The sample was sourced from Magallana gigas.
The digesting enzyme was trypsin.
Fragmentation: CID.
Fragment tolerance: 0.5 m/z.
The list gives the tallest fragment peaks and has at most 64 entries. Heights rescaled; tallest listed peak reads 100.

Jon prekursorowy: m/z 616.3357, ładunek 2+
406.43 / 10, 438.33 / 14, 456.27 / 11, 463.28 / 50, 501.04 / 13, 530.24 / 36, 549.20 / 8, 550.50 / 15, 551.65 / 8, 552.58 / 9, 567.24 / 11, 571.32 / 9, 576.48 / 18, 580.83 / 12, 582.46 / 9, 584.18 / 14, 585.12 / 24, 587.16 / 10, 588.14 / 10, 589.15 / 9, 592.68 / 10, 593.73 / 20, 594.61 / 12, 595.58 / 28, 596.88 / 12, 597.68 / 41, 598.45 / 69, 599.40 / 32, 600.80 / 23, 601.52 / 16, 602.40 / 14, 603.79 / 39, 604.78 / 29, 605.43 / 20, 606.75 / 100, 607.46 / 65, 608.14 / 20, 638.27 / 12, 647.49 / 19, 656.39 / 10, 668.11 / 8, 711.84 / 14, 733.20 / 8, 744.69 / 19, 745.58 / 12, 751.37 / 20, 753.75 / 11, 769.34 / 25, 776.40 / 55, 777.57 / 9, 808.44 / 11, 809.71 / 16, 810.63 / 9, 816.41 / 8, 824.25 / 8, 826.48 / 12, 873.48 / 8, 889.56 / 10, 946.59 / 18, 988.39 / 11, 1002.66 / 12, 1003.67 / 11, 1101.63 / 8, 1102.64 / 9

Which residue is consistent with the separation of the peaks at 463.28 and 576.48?
gap=113.20; residue=leucine or isoleucine (L/I); residue mass=113.08

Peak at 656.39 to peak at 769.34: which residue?
A residue mass of 113.08, that of leucine or isoleucine (L/I), matches the observed gap of 112.95.

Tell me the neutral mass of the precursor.
1230.657 Da. Working: subtract the proton mass 1.00728 from the m/z, then multiply by 2.

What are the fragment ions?
406.43 -> y4 | 463.28 -> y5 | 576.48 -> y6 | 647.49 -> y7 | 776.40 -> y8 | 889.56 -> y9 | 946.59 -> y10 | 530.24 -> y11 2+ | 456.27 -> b5 | 656.39 -> b7 | 769.34 -> b8 | 826.48 -> b9 | 438.33 -> b5-H2O | 808.44 -> b9-H2O | 607.46 -> precursor-H2O 2+ | 777.57 -> y8 13C

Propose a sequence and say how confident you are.
ATLGIEALGSDGK [0.90]